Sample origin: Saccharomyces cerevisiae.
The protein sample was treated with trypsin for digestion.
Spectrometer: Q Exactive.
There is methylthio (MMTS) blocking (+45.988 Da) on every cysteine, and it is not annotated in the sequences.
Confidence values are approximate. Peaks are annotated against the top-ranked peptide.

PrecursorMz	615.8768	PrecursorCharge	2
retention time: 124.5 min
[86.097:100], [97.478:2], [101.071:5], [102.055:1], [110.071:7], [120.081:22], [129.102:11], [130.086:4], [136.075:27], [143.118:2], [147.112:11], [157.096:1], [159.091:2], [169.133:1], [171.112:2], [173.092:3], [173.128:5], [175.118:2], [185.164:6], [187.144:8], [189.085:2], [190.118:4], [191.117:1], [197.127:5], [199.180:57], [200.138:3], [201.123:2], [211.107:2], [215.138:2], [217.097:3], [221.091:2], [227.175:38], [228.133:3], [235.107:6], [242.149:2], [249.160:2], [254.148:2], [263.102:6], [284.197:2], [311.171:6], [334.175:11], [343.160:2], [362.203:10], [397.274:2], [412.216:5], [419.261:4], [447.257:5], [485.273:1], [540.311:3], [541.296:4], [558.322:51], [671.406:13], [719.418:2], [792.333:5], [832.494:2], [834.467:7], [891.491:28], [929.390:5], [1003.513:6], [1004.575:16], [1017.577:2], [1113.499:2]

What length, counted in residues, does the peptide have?
11 residues.

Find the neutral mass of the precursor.
Applying (m/z − 1.00728) × 2 yields 1229.739 Da.

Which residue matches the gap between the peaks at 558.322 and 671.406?
The gap comes to 113.084. The residue that fits is leucine or isoleucine (L/I), residue mass 113.084.

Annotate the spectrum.
147.11 = y1+ +K | 362.20 = y3+ +NT | 558.32 = y5+ +PV | 671.41 = y6+ +L | 834.47 = y7+ +Y | 891.49 = y8+ +G | 1004.58 = y9+ +I | 227.18 = b2+ +LL | 129.10 = y1-H2O+ | 130.09 = y1-NH3+ | 540.31 = y5-H2O+ | 541.30 = y5-NH3+ | 199.18 = a2+ | 143.12 = IG-CO internal | 169.13 = PV-CO internal | 171.11 = IG internal | 197.13 = PV internal | 221.09 = GY internal | 284.20 = LIG internal | 311.17 = PVN internal | 334.18 = IGY internal | 412.22 = PVNT internal | 447.26 = LIGY internal | 86.10 = Imm-L/I | 136.08 = Imm-Y

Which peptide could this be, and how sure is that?
LLIGYLPVNTK (prob. 99%)